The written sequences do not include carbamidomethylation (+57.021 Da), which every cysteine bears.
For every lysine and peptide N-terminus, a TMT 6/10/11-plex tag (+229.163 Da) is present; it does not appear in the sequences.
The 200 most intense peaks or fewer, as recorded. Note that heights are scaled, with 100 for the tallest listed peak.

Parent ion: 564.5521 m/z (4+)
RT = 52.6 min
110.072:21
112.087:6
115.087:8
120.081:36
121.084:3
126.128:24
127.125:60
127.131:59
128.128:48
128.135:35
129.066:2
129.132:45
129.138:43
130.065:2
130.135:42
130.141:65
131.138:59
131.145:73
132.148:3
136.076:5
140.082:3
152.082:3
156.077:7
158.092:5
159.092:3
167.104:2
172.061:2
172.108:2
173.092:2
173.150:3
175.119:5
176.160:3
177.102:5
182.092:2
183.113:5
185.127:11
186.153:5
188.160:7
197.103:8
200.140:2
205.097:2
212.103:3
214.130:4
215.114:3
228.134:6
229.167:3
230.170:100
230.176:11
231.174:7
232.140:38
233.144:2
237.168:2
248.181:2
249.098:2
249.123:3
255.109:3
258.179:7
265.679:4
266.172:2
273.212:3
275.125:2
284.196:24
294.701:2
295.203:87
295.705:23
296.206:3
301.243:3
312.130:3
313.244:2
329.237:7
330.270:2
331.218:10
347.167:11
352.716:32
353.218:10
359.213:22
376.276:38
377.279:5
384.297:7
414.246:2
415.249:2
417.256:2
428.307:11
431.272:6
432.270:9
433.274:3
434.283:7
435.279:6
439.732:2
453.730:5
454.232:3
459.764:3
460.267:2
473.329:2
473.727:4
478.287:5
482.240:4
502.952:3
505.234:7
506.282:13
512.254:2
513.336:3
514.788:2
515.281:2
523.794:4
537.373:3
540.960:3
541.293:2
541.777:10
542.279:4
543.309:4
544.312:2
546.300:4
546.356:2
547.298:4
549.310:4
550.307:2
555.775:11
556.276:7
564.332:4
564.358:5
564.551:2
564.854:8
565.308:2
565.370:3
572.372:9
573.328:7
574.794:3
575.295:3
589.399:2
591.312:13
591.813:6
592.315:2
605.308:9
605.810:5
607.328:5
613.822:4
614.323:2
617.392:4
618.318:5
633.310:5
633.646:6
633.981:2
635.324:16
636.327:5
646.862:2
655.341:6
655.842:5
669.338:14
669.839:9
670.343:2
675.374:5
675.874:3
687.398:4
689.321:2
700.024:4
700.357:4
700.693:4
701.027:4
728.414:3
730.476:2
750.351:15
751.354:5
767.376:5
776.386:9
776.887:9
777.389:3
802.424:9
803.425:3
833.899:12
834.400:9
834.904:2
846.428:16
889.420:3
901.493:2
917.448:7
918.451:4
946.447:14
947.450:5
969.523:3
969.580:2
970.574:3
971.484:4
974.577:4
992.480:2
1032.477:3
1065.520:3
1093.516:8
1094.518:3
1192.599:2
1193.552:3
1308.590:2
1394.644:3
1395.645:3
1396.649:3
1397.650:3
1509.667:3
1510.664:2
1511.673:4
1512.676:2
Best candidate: EFEDRGFVQVDDGRK (0.99)
Modified residues: only the fixed ones | Elemental formula: C93[13C]8H157N25[15N]2O31 | Share of listed intensity explained: 69% | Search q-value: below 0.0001 | Protein match: Arginine--tRNA ligase, cytoplasmic (RARS1, P54136) | Protein positions: 348-362 | Species: Homo sapiens | Order not shown by the fragments: V10-D11, G13-R14
Peak labels: 112.09 (immonium R-NH3) | 120.08 (immonium F) | 121.08 (immonium F iso1) | 126.13 (reporter ion) | 127.13 (reporter ion) | 127.13 (reporter ion) | 128.13 (reporter ion) | 128.14 (reporter ion) | 129.13 (reporter ion) | 129.14 (reporter ion) | 130.14 (reporter ion) | 130.14 (reporter ion) | 131.14 (reporter ion) | 131.15 (reporter ion) | 132.15 (reporter ion iso1) | 177.10 (int(GF-CO)) | 200.14 (int(VQ-CO)) | 205.10 (int(GF)) | 214.13 (int(RG)) | 228.13 (int(VQ)) | 230.17 (tag ion) | 231.17 (tag ion iso1) | 258.18 (y2-NH3^2) | 295.20 (y3^2) | 295.71 (y3^2 iso1) | 296.21 (y3^2 iso2) | 331.22 (a1) | 352.72 (y4^2) | 353.22 (y4^2 iso1) | 359.21 (b1) | 376.28 (y1) | 377.28 (y1 iso1) | 453.73 (b5^2) | 454.23 (b5^2 iso1) | 459.76 (y6^2) | 460.27 (int(RGFV)) | 473.73 (b6-NH3^2) | 478.29 (a2) | 482.24 (b6^2) | 506.28 (b2) | 514.79 (y7-H2O^2) | 515.28 (y7-NH3^2) | 523.79 (y7^2) | 540.96 (y12^3) | 541.29 (y12^3 iso1) | 555.78 (b7^2) | 556.28 (b7^2 iso1) | 564.55 (p^4) | 572.37 (y3-NH3) | 573.33 (y8^2) | 589.40 (y3) | 605.31 (b8^2) | 605.81 (b8^2 iso1) | 607.33 (a3) | 635.32 (b3) | 636.33 (b3 iso1) | 646.86 (y9^2) | 669.34 (b9^2) | 669.84 (b9^2 iso1) | 670.34 (b9^2 iso2) | 675.37 (y10^2) | 675.87 (y10^2 iso1) | 687.40 (y4-NH3) | 750.35 (b4) | 751.35 (b4 iso1) | 767.38 (b11-H2O^2) | 776.39 (b11^2) | 776.89 (b11^2 iso1) | 777.39 (b11^2 iso2) | 802.42 (y5-NH3) | 803.43 (y5-NH3 iso1) | 833.90 (b12^2) | 834.40 (b12^2 iso1) | 834.90 (b12^2 iso2) | 889.42 (b5-NH3) | 901.49 (y6-NH3) | 946.45 (b6-NH3) | 947.45 (b6-NH3 iso1) | 1093.52 (b7-NH3) | 1094.52 (b7-NH3 iso1)

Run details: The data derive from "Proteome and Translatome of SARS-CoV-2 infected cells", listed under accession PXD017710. Species of origin: Homo sapiens. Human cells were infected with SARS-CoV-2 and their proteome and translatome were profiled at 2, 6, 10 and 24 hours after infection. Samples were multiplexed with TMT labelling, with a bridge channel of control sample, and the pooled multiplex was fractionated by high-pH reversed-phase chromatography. Recorded for this sample: run type: fraction series; material: cells; fraction: 3. Digestion enzyme: trypsin. Fragmentation was carried out by HCD, with Q Exactive HF as the instrument.